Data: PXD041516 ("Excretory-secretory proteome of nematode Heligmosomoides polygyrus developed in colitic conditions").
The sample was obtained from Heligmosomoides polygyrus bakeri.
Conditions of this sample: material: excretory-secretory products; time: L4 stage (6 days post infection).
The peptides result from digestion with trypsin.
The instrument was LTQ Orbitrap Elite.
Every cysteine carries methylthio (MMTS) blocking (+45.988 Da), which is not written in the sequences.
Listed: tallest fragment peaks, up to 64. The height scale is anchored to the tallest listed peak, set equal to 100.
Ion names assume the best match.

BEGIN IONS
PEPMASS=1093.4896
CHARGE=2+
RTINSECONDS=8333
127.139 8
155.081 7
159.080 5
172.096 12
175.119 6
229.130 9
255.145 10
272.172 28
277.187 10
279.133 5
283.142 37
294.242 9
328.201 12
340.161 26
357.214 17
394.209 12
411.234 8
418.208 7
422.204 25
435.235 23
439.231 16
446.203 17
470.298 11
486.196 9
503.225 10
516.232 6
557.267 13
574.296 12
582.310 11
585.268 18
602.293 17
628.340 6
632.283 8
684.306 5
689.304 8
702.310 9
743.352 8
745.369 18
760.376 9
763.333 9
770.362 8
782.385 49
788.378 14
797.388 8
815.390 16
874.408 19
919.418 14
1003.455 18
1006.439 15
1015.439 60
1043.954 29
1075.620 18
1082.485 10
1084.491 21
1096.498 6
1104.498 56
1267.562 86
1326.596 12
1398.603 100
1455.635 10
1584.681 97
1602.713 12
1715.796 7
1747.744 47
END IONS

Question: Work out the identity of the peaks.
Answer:
y1 +R 175.119
y2 +P 272.172
y3 +Y 435.235
y4 +F 582.310
y5 +Y 745.369
y6 +E 874.408
y7 +E 1003.455
y8 +T 1104.498
y9 +Y 1267.562
y10 +M 1398.603
y11 +W 1584.681
y12 +Y 1747.744
y15²⁺ +PGQ 1015.439
y16²⁺ +G 1043.954
b5 439.231
b6 +Y 602.293
b7 +W 788.378
b8 +M 919.418
b9 +Y 1082.485
y2-NH3 255.145
y3-NH3 418.208
y15-H2O²⁺ 1006.439
b5-NH3 422.204
b6-NH3 585.268
b7-H2O 770.362
a5 411.234
a6 574.296
a7 760.376
precursor-H2O²⁺ 1084.491
internal GP 155.081
internal PGQ 283.142
internal GPGQ 340.161
internal PGQY 446.203
internal PGQYW 632.283

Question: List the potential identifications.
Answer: VGPGQYWMYTEEYFYPR
Confidence: 99%

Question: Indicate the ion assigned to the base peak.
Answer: You are looking at y10 at m/z 1398.603, which corresponds to the last 10 residues (MYTEEYFYPR), charge 1+.

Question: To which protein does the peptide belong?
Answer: Lipocalin/cytosolic fatty-acid binding domain-containing protein (HPBE_LOCUS17159, A0A183G656), residues 119 to 135.

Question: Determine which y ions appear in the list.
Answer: y1, y2, y3, y4, y5, y6, y7, y8, y9, y10, y11, y12, y15 and y16.

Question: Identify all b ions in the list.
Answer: b5, b6, b7, b8 and b9.